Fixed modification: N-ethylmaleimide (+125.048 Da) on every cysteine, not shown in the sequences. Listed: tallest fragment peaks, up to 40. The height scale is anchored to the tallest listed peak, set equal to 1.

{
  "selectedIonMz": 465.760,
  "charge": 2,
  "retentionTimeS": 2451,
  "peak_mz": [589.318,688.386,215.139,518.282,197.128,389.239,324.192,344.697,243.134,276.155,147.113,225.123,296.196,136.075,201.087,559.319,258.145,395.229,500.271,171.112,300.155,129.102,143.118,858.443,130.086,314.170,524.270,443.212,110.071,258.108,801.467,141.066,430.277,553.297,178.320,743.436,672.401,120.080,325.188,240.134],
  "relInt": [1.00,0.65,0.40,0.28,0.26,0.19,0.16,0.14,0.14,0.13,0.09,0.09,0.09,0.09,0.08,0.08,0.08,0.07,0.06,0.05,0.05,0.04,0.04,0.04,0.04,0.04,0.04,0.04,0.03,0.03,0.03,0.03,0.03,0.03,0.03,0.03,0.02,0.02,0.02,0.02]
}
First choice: ELVAEIEK [near certain]
PTMs: none
Formula: C41H71N9O15
Matched intensity: 82%
Bonds covered: 7 of 7
Stretches of unproven order: none
Peaks accounted for:
589.318,y(5)
688.386,y(6)
215.139,a(2)
518.282,y(4)
389.239,y(3)
324.192,b(3)-H2O
344.697,y(6)²⁺
243.134,b(2)
276.155,y(2)
147.113,y(1)
225.123,b(2)-H2O
201.087,int AE
258.145,y(2)-H2O
395.229,b(4)-H2O
500.271,y(4)-H2O
171.112,int VA
300.155,int VAE
129.102,y(1)-H2O
143.118,int VA-CO
130.086,y(1)-NH3
314.170,int AEI
524.270,b(5)-H2O
443.212,int AEIE
801.467,y(7)

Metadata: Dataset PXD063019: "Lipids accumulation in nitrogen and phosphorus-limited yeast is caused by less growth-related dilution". Species listed for the study: Yarrowia lipolytica and Rhodotorula toruloides. Sample details: strain: IFO0880; material: cells; method: label-free data-dependent acquisition, Orbitrap Fusion Lumos. The digest was prepared with trypsin. These are HCD spectra.